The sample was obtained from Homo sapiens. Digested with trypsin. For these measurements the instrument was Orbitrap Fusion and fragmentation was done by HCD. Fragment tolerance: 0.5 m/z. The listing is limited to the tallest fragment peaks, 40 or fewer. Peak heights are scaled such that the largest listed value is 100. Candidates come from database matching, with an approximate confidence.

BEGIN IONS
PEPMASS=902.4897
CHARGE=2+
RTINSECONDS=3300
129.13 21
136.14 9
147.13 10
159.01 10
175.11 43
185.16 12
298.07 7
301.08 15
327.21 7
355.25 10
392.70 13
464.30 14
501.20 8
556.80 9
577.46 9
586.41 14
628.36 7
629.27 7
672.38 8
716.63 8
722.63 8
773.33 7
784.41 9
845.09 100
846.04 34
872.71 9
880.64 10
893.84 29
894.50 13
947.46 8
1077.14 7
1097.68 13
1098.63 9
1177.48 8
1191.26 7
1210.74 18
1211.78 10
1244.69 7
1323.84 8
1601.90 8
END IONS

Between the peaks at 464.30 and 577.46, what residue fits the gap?
The spacing comes out at 113.16. That corresponds to leucine or isoleucine (L/I), residue mass 113.08.

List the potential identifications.
DGQYLLTGGDRGVVVVR (prob. 99%)

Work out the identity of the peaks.
  136.14 imm. Y
  175.11 y1
  301.08 b3
  355.25 y3-H2O
  464.30 b4
  577.46 b5
  628.36 y6
  672.38 b6-H2O
  716.63 b14++
  773.33 b7-H2O
  784.41 y7
  845.09 y16++
  1097.68 y11-NH3
  1098.63 y11-NH3 13C
  1210.74 y12-NH3
  1211.78 y12-NH3 13C
  1323.84 y13-NH3
  1601.90 a16

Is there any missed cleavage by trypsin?
Count: 1. Location: after R11.